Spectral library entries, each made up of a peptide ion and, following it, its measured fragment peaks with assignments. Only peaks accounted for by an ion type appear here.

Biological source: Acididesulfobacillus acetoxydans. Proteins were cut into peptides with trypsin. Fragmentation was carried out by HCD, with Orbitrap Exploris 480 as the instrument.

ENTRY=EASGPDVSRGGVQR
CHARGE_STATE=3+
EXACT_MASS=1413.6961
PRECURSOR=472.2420
# mass|int|Ion
643.337|13.53|y13++
607.818|90.04|y12++
564.303|60.99|y11++
535.791|100.00|y10++
487.265|47.44|y9++
429.752|40.97|y8++
380.217|21.94|y7++
376.537|9.10|y11+++
270.110|8.83|b3-H2O
183.077|15.00|b2-H2O
175.120|10.73|y1
173.093|17.10|a2
155.082|21.09|int(GP)
102.056|11.18|a1
Match probability: 99%